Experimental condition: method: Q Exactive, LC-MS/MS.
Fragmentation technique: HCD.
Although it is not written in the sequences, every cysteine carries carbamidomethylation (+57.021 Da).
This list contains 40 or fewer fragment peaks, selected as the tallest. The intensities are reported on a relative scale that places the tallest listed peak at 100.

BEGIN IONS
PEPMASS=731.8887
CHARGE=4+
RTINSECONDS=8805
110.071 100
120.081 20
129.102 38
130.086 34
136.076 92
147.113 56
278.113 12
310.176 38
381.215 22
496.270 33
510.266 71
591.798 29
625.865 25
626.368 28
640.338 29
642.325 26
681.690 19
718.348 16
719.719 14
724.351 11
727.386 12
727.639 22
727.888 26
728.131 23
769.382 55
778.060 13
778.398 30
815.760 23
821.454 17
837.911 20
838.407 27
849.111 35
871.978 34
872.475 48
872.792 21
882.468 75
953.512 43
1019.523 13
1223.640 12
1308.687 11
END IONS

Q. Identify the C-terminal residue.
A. K, lysine.

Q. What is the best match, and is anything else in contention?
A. ISRAPDELHYTYLDTFGRPVIVAYK
Match confidence: very high, 99%
Other candidates: -

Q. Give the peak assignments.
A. imm. H 110.071, imm. F 120.081, y1-18 129.102, y1-17 130.086, imm. Y 136.076, y1 147.113, y2 310.176, y3 381.215, b9(2+) 510.266, b10(2+) 591.798, y11(2+) 625.865, y11(2+) iso1 626.368, b6 640.338, b11(2+) 642.325, y17(3+) 681.690, parent-18(4+) 727.386, parent-17(4+) 727.639, parent-17(4+) iso1 727.888, b7 769.382, b20(3+) 778.060, b20(3+) iso1 778.398, b21(3+) 815.760, y14(2+) 821.454, b14(2+) 837.911, b14(2+) iso1 838.407, y15(2+) 871.978, y15(2+) iso1 872.475, b8 882.468, y16(2+) 953.512, b9 1019.523

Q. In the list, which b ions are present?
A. b6, b7, b8, b9, b10, b11, b14, b20 and b21.